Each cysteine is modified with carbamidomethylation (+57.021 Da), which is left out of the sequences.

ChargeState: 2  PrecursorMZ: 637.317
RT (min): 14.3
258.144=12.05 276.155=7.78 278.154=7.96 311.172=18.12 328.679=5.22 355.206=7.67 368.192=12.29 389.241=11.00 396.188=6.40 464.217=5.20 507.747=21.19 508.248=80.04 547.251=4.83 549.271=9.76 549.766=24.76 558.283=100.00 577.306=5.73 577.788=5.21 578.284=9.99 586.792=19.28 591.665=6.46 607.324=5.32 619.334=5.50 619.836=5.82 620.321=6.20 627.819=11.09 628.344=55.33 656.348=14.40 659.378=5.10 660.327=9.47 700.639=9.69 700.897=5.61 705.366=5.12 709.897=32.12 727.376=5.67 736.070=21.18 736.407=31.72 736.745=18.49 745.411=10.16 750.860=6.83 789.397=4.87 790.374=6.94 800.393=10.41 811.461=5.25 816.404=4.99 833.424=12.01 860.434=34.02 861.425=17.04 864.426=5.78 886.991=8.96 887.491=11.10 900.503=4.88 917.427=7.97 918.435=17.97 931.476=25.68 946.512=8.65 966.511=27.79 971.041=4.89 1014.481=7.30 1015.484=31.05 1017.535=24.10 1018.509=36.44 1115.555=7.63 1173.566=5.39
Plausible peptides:
#1 TGPSADQEVLEK (prob. 99%)
Formula: C53H88N14O22
Calculated mass: 1272.6198 Da
Intensity explained: 33%
Bonds covered: 8 of 11
Protein match: DNA polymerase I (polA, Q1D7R1)
Taxon: Myxococcus xanthus
Observed mass: 1272.619 Da
Order not fixed by the main ion series: Q7-V9, E11-K12
Fragment assignments:
258.144=12.05 [y2-H2O] 276.155=7.78 [y2] 278.154=7.96 [?] 311.172=18.12 [?] 328.679=5.22 [?] 355.206=7.67 [?] 368.192=12.29 [?] 389.241=11.00 [y3] 396.188=6.40 [b5-H2O] 464.217=5.20 [?] 507.747=21.19 [?] 508.248=80.04 [?] 547.251=4.83 [?] 549.271=9.76 [y10-H2O(2+)] 549.766=24.76 [y10-NH3(2+)] 558.283=100.00 [y10(2+)] 577.306=5.73 [?] 577.788=5.21 [y11-H2O(2+)] 578.284=9.99 [y11-NH3(2+)] 586.792=19.28 [y11(2+)] 591.665=6.46 [?] 607.324=5.32 [?] 619.334=5.50 [?] 619.836=5.82 [?] 620.321=6.20 [?] 627.819=11.09 [?] 628.344=55.33 [?] 656.348=14.40 [?] 659.378=5.10 [?] 660.327=9.47 [?] 700.639=9.69 [?] 700.897=5.61 [?] 705.366=5.12 [?] 709.897=32.12 [?] 727.376=5.67 [?] 736.070=21.18 [?] 736.407=31.72 [?] 736.745=18.49 [?] 745.411=10.16 [y6] 750.860=6.83 [?] 789.397=4.87 [?] 790.374=6.94 [?] 800.393=10.41 [?] 811.461=5.25 [?] 816.404=4.99 [?] 833.424=12.01 [?] 860.434=34.02 [y7] 861.425=17.04 [?] 864.426=5.78 [?] 886.991=8.96 [?] 887.491=11.10 [?] 900.503=4.88 [?] 917.427=7.97 [?] 918.435=17.97 [?] 931.476=25.68 [y8] 946.512=8.65 [?] 966.511=27.79 [?] 971.041=4.89 [?] 1014.481=7.30 [?] 1015.484=31.05 [?] 1017.535=24.10 [?] 1018.509=36.44 [y9] 1115.555=7.63 [y10] 1173.566=5.39 [?]
Probable co-eluting peptide: VGTPGAELQEDR, charge 2, m/z 636.31; its peaks: y4 (547.251); y5 (660.327); y8 (917.427); y9 (1014.481)

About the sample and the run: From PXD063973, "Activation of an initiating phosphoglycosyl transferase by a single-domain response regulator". Sample from Myxococcus xanthus DK 1622. The sample: strain: DK1622 background; material: cells. enzyme=trypsin. Instrument: Orbitrap Exploris 480 (fragmentation by HCD).